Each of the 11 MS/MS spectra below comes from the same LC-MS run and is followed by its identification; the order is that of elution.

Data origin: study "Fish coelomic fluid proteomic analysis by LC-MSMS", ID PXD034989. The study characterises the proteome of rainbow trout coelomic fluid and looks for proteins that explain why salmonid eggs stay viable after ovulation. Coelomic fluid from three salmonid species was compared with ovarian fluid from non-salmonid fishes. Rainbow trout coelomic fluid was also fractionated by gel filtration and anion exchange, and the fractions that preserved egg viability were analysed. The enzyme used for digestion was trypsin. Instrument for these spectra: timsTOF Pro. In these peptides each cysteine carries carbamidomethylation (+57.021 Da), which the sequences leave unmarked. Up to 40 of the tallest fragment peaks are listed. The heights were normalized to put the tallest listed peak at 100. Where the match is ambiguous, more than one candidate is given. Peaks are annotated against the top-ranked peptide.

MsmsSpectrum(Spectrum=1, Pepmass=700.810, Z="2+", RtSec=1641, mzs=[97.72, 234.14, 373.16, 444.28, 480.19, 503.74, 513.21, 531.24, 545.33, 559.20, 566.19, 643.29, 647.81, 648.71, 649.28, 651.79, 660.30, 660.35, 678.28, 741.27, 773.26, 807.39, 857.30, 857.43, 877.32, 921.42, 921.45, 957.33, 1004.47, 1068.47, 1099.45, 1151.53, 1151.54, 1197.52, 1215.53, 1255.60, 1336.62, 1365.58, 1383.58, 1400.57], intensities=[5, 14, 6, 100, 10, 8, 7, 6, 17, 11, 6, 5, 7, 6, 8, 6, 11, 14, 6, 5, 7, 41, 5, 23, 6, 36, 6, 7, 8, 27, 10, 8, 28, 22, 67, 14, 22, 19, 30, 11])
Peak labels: 234.14 [y(2)+ +SK]; 444.28 [y(4)+ +PL]; 545.33 [y(5)+ +T]; 660.35 [y(6)+ +D]; 807.39 [y(7)+ +M(ox)]; 921.42 [y(8)+ +N]; 1068.47 [y(9)+ +M(ox)]; 1215.53 [y(10)+ +F]; 480.19 [b(4)+]; 741.27 [b(6)+ +NM(ox)]; 957.33 [b(8)+ +DT]; 857.43 [y(8)-CH4SO+]; 1004.47 [y(9)-CH4SO+]; 1151.54 [y(10)-CH4SO+]; 1197.52 [y(10)-H2O+]
Ranking:
1. GQFM(ox)NM(ox)DTPLSK | secure
Molecular formula: C58H93N15O21S2
Share of listed intensity explained: 64%
Cleavages seen: 8 of 11
Order not shown by the fragments: G1-Q2, P9-L10, S11-K12

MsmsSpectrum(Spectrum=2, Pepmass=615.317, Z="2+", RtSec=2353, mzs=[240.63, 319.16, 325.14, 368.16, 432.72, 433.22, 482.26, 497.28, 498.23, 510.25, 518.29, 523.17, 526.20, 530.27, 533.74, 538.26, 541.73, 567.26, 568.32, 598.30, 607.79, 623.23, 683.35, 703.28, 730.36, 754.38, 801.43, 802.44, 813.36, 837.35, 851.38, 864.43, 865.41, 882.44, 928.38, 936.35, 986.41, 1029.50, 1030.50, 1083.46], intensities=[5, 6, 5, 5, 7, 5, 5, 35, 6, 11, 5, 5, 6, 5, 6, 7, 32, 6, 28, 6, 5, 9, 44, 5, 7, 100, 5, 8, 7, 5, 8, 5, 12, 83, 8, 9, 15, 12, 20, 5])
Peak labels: 497.28 [y(4)+]; 568.32 [y(5)+ +A]; 683.35 [y(6)+ +D]; 754.38 [y(7)+ +A]; 882.44 [y(8)+ +Q]; 1029.50 [y(9)+ +F]; 864.43 [y(8)-H2O+]; 865.41 [y(8)-NH3+]; 432.72 [y(8)-H2O++]; 433.22 [y(8)-NH3++]
Ranking:
1. SLFQADAPQPR | secure
Molecular formula: C54H84N16O17
Share of listed intensity explained: 58%
Cleavages seen: 6 of 10
Order not shown by the fragments: S1-L2, P8-R11

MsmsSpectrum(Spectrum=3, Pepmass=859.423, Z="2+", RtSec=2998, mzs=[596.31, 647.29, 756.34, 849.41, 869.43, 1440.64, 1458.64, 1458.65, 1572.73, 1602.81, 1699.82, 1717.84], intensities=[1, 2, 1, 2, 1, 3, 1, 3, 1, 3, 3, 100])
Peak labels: 849.41 [y(7)+]; 1602.81 [y(13)+]; 596.31 [b(5)+]; 756.34 [b(6)+ +C]; 869.43 [b(7)+ +L]; 1458.65 [b(12)+]; 1440.64 [b(12)-H2O+]; 1717.84 [precursor+]
Ranking:
1. DRNPLCLEETTEIK | probable
Molecular formula: C71H120N20O27S
Share of listed intensity explained: 94%
Cleavages seen: 5 of 13
Order not shown by the fragments: R2-L5, E8-E12, I13-K14

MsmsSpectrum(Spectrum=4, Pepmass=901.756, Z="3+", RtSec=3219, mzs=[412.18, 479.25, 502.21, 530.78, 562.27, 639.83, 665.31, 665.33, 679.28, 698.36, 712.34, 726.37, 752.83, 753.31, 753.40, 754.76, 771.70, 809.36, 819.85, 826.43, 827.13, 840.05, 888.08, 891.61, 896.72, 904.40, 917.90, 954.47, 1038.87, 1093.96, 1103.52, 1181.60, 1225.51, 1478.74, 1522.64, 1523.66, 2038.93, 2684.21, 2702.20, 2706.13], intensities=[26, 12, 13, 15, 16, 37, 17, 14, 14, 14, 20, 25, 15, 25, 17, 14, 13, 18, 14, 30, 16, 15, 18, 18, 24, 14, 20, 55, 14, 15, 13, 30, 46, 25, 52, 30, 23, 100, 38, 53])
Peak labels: 665.31 [y(6)+]; 1225.51 [y(11)+]; 1522.64 [y(14)+ +PAE]; 502.21 [b(4)+]; 712.34 [b(6)+ +PI]; 954.47 [b(8)+ +LE]; 1181.60 [b(10)+ +LN]; 639.83 [b(11)++ +P]; 1478.74 [b(13)+ +AE]; 2038.93 [b(18)+]; 752.83 [y(14)-H2O++]; 753.31 [y(14)-NH3++]; 412.18 [internal-NPAE]
Ranking:
1. KDEEPILELNPAENTDTESTENSK | probable
Molecular formula: C111H179N29O49
Share of listed intensity explained: 39%
Cleavages seen: 7 of 23
Order not shown by the fragments: K1-E4, P5-I6, L7-E8, L9-N10, A12-E13, N14-E18, S19-K24

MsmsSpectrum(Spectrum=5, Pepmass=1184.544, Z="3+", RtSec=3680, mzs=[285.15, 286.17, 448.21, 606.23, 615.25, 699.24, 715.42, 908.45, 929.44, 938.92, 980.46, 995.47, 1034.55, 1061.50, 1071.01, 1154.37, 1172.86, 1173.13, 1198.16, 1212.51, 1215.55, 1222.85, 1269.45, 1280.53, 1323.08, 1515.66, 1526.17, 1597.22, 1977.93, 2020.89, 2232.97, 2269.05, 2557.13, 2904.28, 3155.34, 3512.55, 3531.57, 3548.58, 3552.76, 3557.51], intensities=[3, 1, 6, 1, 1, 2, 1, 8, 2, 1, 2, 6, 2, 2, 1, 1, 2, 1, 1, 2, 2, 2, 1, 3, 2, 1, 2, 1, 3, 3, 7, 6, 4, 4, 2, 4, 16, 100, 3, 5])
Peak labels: 448.21 [y(4)+]; 908.45 [y(8)+]; 995.47 [y(9)+ +S]; 938.92 [y(16)++]; 2020.89 [y(18)+ +GS]; 2232.97 [y(20)+ +PD]; 285.15 [b(3)+ +NAV]; 2269.05 [b(21)+]; 2557.13 [b(23)+ +CQ]; 2904.28 [b(26)+ +SPY]; 929.44 [b(18)-H2O++]; 980.46 [b(19)-NH3++]; 1061.50 [b(20)-H2O++]
Ranking:
1. NAVITSKPEESYPDGSSLTYECQSPYSISGER | probable
Molecular formula: C151H231N39O58S
Share of listed intensity explained: 24%
Cleavages seen: 9 of 31
Order not shown by the fragments: N1-V3, I4-Y12, P13-D14, G15-S16, S17-E21, C22-Q23, P25-Y26, S27-I28, S29-R32

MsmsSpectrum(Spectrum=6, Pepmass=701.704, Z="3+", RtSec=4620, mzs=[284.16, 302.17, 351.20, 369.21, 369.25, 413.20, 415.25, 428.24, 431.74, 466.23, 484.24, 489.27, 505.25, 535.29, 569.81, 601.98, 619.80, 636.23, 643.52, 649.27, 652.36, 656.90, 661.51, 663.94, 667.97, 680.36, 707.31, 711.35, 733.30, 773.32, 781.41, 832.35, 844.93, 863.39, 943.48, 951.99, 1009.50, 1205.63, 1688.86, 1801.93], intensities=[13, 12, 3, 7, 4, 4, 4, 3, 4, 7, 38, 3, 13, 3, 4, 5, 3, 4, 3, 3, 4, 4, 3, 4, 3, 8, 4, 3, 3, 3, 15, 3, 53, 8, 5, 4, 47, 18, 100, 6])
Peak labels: 781.41 [y(6)+]; 1009.50 [y(8)+ +PM]; 505.25 [y(8)++]; 1205.63 [y(10)+ +PV]; 711.35 [y(12)++ +TD]; 1688.86 [y(15)+ +PGL]; 844.93 [y(15)++]; 1801.93 [y(16)+ +L]; 951.99 [y(17)++ +T]; 302.17 [b(3)+ +SLT]; 415.25 [b(4)+ +L]; 943.48 [y(17)-NH3++]; 284.16 [b(3)-H2O+]; 369.21 [internal-TLPG]; 413.20 [internal-TDPV]; 484.24 [internal-PGLTD]; 636.23 [internal-PMYED]
Ranking:
1. SLTLPGLTDPVPMYEDVKK | probable
Molecular formula: C95H155N21O30S
Share of listed intensity explained: 79%
Cleavages seen: 7 of 18
Order not shown by the fragments: S1-L2, P5-L7, T8-D9, P10-V11, P12-M13, Y14-K19

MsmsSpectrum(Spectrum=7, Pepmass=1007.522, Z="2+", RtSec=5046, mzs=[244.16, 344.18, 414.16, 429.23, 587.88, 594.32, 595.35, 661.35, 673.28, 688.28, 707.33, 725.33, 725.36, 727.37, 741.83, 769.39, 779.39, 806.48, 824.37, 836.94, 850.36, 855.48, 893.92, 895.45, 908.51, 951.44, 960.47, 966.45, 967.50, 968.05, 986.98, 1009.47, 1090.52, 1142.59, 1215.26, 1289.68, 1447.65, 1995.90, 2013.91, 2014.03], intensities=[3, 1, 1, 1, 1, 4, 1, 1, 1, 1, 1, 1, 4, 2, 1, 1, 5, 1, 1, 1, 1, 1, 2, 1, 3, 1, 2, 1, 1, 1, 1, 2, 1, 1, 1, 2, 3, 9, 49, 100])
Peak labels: 244.16 [y(2)+ +PK]; 908.51 [y(8)+]; 1142.59 [y(10)+ +SF]; 1289.68 [y(11)+ +F]; 779.39 [y(13)++ +HM]; 344.18 [b(3)+ +ITE]; 594.32 [b(5)+ +IH]; 725.36 [b(6)+ +M]; 1447.65 [b(12)+]; 2014.03 [precursor+]
Ranking:
1. ITEIHMFSFPEDPILPK | probable
Molecular formula: C95H144N20O26S
Share of listed intensity explained: 57%
Cleavages seen: 8 of 16
Order not shown by the fragments: I1-E3, S8-F9, P10-D12, P13-L15, P16-K17

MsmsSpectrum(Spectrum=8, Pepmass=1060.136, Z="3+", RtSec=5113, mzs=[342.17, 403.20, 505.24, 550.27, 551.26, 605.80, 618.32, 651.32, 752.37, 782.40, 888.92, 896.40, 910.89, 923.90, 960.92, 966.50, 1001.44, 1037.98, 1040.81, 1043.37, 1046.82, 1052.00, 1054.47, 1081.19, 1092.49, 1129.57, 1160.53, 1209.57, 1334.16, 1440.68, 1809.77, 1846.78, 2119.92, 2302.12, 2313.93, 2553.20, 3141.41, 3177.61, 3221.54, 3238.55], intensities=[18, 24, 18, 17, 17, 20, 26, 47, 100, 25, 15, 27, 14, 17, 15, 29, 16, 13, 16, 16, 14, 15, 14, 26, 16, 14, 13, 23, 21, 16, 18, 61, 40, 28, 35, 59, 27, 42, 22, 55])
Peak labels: 403.20 [y(3)+ +NNR]; 550.27 [y(4)+ +F]; 651.32 [y(5)+ +T]; 752.37 [y(6)+ +T]; 966.50 [y(8)+ +TI]; 1209.57 [y(10)+ +QD]; 1846.78 [y(15)+]; 923.90 [y(15)++]; 2119.92 [y(18)+ +TTA]; 342.17 [b(3)+ +VQN]; 505.24 [b(4)+ +Y]; 618.32 [b(5)+ +I]; 1160.53 [b(9)+]; 2313.93 [b(19)+]; 1001.44 [y(17)-NH3++]; 1054.47 [precursor-NH3+++]
Ranking:
1. VQNYIYDYTTAQCSMMQDTITTFNNR | secure
Molecular formula: C135H204N36O47S3
Share of listed intensity explained: 48%
Cleavages seen: 13 of 25
Order not shown by the fragments: V1-N3, Y6-Y8, T10-A11, Q12-M16, Q17-D18, N24-R26

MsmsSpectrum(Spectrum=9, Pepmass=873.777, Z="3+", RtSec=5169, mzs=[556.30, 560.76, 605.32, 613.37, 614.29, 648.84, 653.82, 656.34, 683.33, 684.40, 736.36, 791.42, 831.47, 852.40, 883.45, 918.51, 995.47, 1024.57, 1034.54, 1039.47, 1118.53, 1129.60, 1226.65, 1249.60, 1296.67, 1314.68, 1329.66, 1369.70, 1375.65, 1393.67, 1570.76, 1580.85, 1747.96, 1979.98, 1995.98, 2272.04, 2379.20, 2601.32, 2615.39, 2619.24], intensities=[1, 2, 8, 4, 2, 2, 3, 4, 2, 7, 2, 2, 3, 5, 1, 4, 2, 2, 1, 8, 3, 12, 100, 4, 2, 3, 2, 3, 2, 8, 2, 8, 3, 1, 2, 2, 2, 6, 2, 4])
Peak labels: 613.37 [y(5)+]; 684.40 [y(6)+ +A]; 831.47 [y(7)+ +F]; 918.51 [y(8)+ +S]; 1129.60 [y(10)+ +PN]; 1226.65 [y(11)+ +P]; 1580.85 [y(15)+]; 736.36 [b(7)+]; 1039.47 [b(10)+ +DTS]; 1249.60 [b(12)+ +PL]; 1393.67 [b(14)+ +GS]; 556.30 [y(10)-H2O++]; 605.32 [y(11)-NH3++]; 1296.67 [y(12)-NH3+]; 648.84 [y(12)-NH3++]; 1118.53 [b(11)-H2O+]; 1329.66 [b(14)-CH4SO+]; 1375.65 [b(14)-H2O+]; 614.29 [internal-PPNSFA]
Ranking:
1. LLSGFM(ox)ADTSPLGSPPNSFAPLVER | probable
Molecular formula: C117H183N29O37S
Share of listed intensity explained: 77%
Cleavages seen: 9 of 24
Order not shown by the fragments: L1-A7, D8-S10, P11-L12, G13-S14, P16-N17, P21-R25

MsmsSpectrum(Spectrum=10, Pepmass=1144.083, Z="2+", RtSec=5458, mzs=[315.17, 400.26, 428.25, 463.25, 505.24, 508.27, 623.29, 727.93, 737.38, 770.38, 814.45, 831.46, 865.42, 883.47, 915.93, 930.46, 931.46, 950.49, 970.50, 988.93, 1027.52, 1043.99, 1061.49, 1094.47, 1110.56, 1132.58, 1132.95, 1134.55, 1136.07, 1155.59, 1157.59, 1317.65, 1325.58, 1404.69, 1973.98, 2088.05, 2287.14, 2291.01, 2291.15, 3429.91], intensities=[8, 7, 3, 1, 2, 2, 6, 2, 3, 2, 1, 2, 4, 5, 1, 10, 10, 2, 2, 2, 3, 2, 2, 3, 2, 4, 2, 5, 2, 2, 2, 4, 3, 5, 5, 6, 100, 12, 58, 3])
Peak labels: 508.27 [y(3)+ +WFR]; 623.29 [y(4)+ +D]; 865.42 [y(6)+ +EI]; 1132.58 [y(9)+ +PAV]; 1317.65 [y(11)+ +GQ]; 1404.69 [y(12)+ +S]; 930.46 [y(16)++]; 315.17 [b(3)+ +TVN]; 428.25 [b(4)+ +I]; 883.47 [b(8)+]; 970.50 [b(9)+ +S]; 1027.52 [b(10)+ +G]; 1155.59 [b(11)+ +Q]; 400.26 [a(4)+]; 2287.14 [precursor+]
Ranking:
1. TVNIPCVVSGQPAVEIDWFR | probable
Molecular formula: C103H159N27O30S
Share of listed intensity explained: 55%
Cleavages seen: 9 of 19
Order not shown by the fragments: T1-N3, P5-V8, P12-V14, E15-I16, W18-R20

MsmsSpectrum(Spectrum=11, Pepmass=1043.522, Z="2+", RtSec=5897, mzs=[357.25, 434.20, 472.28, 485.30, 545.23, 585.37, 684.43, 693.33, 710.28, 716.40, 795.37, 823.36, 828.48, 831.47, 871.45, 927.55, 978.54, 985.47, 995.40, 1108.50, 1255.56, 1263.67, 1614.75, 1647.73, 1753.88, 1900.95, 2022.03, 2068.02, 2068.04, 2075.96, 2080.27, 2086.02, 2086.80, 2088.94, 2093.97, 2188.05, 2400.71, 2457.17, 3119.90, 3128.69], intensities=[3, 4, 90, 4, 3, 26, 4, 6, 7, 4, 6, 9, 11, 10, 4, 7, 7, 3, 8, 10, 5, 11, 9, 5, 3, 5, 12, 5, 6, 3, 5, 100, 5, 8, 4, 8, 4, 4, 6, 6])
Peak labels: 472.28 [y(4)+]; 585.37 [y(5)+ +I]; 684.43 [y(6)+ +V]; 831.47 [y(7)+ +M(ox)]; 978.54 [y(8)+ +F]; 1263.67 [y(11)+ +GDL]; 1753.88 [y(15)+]; 1900.95 [y(16)+ +F]; 434.20 [b(4)+]; 710.28 [b(6)+ +EM(ox)]; 823.36 [b(7)+ +L]; 995.40 [b(9)+ +GD]; 1108.50 [b(10)+ +L]; 1255.56 [b(11)+ +F]; 1614.75 [b(14)+ +M(ox)VI]; 545.23 [b(5)-H2O+]; 795.37 [a(7)+]; 2086.02 [precursor+]
Ranking:
1. NAFTEM(ox)LGDLFM(ox)VIPSIR | secure
Molecular formula: C93H148N22O28S2
Share of listed intensity explained: 72%
Cleavages seen: 11 of 17
Order not shown by the fragments: N1-A2, E5-M6, G8-D9, P15-R18